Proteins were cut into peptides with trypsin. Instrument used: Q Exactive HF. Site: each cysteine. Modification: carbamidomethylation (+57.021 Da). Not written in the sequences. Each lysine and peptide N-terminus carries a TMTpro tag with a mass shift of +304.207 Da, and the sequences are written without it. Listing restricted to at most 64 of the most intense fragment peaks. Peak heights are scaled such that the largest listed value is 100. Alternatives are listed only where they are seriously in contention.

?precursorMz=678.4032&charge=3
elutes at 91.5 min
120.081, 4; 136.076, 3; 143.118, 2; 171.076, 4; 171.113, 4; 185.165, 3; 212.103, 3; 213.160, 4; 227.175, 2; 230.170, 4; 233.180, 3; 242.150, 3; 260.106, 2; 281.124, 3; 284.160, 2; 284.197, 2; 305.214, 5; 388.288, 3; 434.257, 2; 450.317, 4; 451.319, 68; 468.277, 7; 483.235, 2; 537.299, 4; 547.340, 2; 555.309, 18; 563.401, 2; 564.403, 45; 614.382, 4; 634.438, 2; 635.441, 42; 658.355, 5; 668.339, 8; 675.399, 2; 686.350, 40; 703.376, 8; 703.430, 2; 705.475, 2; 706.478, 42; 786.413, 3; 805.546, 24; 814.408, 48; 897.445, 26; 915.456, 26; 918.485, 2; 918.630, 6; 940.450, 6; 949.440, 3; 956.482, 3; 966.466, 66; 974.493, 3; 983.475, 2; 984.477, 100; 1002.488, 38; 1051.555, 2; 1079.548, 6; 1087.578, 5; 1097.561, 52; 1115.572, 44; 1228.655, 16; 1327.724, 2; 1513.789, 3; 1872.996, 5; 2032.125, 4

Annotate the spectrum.
984.48: b_6-H2O, 451.32: y_1, 1097.56: b_7-H2O, 814.41: b_4, 564.40: y_2, 1115.57: b_7, 635.44: y_3, 706.48: y_4, 686.35: b_3, 1002.49: b_6, 915.46: b_5, 897.45: b_5-H2O, 805.55: y_5, 555.31: b_2, 1228.66: b_8, 668.34: b_3-H2O, 468.28: b_1, 918.63: y_6, 658.36: a_3, 1087.58: a_7, 305.21: whole tag, 171.11: int(VA), 537.30: b_2-H2O, 213.16: int(IV), 136.08: imm(Y), 185.17: int(IV-CO), 242.15: int(VAA), 786.41: a_4, 974.49: a_6, 143.12: int(VA-CO), 284.20: int(IVA), 1327.72: b_9, 227.18: int(LI), 260.11: int(MQ)

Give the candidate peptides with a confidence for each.
YSMQTSLIVAALK
Match probability: 0.99

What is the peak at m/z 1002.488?
The signal at m/z 1002.488 is annotated b_6: the first 6 residues (YSMQTS), charge 1+.

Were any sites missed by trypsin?
None present.

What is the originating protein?
Ryanodine receptor 2 (Ryr2, B0LPN4), residues 3451 to 3463.

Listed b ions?
b1, b2, b3, b4, b5, b6, b7, b8 and b9.